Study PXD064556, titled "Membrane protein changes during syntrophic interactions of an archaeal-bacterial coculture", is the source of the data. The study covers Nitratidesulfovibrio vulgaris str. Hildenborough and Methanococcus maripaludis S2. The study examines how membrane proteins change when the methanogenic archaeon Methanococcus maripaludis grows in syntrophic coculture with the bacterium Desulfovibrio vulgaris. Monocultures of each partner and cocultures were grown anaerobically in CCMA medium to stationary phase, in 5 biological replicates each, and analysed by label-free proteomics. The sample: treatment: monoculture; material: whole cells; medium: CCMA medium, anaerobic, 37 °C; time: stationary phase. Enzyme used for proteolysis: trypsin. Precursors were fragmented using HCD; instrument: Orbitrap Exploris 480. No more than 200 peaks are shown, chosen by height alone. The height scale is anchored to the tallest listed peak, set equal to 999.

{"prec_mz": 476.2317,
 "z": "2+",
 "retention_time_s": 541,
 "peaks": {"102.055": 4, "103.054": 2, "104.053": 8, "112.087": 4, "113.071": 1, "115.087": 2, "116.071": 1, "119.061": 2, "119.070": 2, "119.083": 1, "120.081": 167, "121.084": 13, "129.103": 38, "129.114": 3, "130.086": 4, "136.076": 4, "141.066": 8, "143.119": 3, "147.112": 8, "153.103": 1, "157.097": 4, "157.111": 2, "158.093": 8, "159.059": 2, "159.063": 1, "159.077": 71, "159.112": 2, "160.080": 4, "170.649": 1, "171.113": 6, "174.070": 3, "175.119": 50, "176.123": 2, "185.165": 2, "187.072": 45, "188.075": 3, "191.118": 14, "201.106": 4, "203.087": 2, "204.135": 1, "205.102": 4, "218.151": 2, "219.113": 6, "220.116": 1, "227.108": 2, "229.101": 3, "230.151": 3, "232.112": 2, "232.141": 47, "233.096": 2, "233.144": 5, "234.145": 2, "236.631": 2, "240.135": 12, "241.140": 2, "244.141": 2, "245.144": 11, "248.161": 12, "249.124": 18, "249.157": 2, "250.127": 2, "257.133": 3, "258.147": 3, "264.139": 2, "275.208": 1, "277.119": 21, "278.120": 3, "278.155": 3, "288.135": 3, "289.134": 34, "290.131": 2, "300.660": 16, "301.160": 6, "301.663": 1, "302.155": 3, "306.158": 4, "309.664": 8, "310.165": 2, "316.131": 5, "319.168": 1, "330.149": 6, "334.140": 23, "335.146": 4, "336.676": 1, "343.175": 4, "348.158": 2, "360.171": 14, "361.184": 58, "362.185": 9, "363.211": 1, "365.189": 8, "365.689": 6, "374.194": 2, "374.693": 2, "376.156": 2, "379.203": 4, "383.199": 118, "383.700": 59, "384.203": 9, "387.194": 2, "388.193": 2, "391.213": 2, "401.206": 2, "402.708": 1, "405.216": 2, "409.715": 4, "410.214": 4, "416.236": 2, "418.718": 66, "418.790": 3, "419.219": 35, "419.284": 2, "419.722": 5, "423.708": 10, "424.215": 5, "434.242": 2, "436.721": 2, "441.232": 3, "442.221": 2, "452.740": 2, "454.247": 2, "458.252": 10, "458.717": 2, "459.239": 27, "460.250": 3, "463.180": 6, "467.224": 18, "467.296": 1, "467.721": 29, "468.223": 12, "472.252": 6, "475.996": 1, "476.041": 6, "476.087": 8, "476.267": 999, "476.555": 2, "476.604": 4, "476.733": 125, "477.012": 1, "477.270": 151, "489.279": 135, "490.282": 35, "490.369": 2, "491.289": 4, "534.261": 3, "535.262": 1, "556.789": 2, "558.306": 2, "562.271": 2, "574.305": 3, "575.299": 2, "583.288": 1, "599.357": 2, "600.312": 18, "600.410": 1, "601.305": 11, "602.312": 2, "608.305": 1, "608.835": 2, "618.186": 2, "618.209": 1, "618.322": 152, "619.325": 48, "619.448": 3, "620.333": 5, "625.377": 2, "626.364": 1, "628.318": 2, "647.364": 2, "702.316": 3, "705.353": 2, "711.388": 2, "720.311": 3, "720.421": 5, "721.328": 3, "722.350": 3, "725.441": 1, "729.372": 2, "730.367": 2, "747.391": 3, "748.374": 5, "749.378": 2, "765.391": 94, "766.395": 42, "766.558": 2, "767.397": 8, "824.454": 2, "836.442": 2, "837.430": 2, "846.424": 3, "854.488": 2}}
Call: DAFEKEGR (99%)
Chemical formula: C40H62N12O15 | Error: +3.2 ppm | Bonds covered: 7 of 7
Annotated peaks:
Imm-F 120.081
y_5 618.322
y_4 489.279
y_6^2+ 383.199
y_6 765.391
a_2 159.077
y_7^2+ 418.718
y_6^2+ isotope 383.700
y_3 361.184
y_1 175.119
y_5 isotope 619.325
y_2 232.141
b_2 187.072
y_6 isotope 766.395
y_7^2+ isotope 419.219
y_4 isotope 490.282
p-17^2+ 467.721
b_3 334.140
internal FE 277.119
y_5-18 600.312
internal FE-28 249.124
p-18^2+ 467.224
y_5-18^2+ 300.660
internal AF-28 191.118
Imm-F isotope 121.084
p-17^2+ isotope 468.223
internal EK-18 240.135
y_4^2+ 245.144
y_6^2+ 2nd isotope 384.203
y_3 isotope 362.185
y_5^2+ 309.664
y_1-17 158.093
y_6 2nd isotope 767.397
b_4 463.180
y_5-18^2+ isotope 301.160
internal AF 219.113
y_4-17 472.252
b_3-18 316.131
y_7^2+ 2nd isotope 419.722
y_2 isotope 233.144
y_5 2nd isotope 620.333
y_7-18^2+ 409.715
b_3 isotope 335.146
a_2 isotope 160.080
Imm-E 102.055
y_7-18^2+ isotope 410.214
Imm-R-17 112.087
y_4 2nd isotope 491.289
y_3-18 343.175
internal FE isotope 278.120
internal EK 258.147
b_6-18 702.316
internal EK-28 230.151
Imm-R 129.114
b_2 isotope 188.075
y_4-17^2+ 236.631
internal AFE 348.158
internal FE-28 isotope 250.127
internal FEK 405.216
y_6-18^2+ 374.194
internal EK-18 isotope 241.140
y_1 isotope 176.123
y_6-18^2+ isotope 374.693
y_5^2+ isotope 310.165
y_2 2nd isotope 234.145
internal AF isotope 220.116
y_5-18^2+ 2nd isotope 301.663